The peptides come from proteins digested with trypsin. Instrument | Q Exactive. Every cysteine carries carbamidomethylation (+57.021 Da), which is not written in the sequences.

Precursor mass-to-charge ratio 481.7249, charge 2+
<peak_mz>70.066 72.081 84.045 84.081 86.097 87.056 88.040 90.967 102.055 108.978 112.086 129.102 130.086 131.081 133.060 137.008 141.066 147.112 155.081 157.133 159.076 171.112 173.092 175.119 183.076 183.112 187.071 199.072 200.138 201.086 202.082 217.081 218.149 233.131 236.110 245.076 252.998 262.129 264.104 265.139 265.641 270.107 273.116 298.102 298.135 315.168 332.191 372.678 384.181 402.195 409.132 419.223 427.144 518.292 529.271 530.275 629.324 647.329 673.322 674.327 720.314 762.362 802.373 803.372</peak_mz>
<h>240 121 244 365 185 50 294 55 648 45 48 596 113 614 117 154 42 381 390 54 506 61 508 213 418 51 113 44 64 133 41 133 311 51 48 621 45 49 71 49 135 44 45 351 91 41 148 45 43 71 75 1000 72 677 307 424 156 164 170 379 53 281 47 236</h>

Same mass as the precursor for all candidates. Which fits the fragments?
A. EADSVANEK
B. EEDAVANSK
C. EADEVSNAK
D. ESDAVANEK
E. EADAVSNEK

C, that is, EADEVSNAK. Matched ions (b and y): 4 for A, 3 for B, 8 for C, 2 for D and 4 for E.

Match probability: 99%
Peak assignments:
147.112	y1 +K
218.149	y2 +A
332.191	y3 +N
419.223	y4 +S
518.292	y5 +V
647.329	y6 +E
762.362	y7 +D
201.086	b2 +EA
129.102	y1-H2O
130.086	y1-NH3
200.138	y2-H2O
315.168	y3-NH3
402.195	y4-NH3
629.324	y6-H2O
372.678	y7-H2O^2
183.076	b2-H2O
298.102	b3-H2O
427.144	b4-H2O
102.055	a1
173.092	a2
159.076	int. AD-CO
187.071	int. AD
202.082	int. SN
217.081	int. DE-CO
245.076	int. DE
273.116	int. SNA
72.081	immonium V
84.045	immonium E-H2O
84.081	immonium K-NH3
87.056	immonium N
88.040	immonium D